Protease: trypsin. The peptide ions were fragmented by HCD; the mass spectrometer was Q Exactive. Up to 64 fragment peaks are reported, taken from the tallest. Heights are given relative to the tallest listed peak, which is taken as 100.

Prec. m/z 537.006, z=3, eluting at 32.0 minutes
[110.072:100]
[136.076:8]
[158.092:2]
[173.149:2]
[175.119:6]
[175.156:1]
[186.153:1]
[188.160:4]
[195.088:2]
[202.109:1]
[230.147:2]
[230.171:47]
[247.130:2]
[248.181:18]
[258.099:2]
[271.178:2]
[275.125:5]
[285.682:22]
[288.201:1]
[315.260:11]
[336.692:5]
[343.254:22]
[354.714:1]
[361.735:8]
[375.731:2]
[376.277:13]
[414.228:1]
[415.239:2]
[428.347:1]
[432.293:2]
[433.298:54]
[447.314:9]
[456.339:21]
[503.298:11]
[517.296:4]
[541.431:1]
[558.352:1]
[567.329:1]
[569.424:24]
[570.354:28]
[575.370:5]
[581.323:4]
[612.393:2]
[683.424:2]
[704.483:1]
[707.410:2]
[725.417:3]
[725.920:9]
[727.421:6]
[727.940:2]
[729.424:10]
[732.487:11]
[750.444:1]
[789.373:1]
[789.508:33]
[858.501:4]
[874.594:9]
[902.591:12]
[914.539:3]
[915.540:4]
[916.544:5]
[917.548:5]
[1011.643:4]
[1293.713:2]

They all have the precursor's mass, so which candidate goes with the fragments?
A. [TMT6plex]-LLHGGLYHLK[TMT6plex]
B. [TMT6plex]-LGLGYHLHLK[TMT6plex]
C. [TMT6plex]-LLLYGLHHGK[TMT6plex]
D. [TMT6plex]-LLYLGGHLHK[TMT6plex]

The answer is C, [TMT6plex]-LLLYGLHHGK[TMT6plex].

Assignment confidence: very strong
Labelled peaks:
376.28 → y1+
433.30 → y2+
570.35 → y3+
285.68 → y3++
707.41 → y4+
343.25 → b1+
456.34 → b2+
569.42 → b3+
732.49 → b4+
789.51 → b5+
902.59 → b6+
315.26 → a1+
428.35 → a2+
541.43 → a3+
874.59 → a6+
195.09 → HG internal
247.13 → HH-CO internal
275.13 → HH internal
110.07 → imm H
136.08 → imm Y
230.17 → intact tag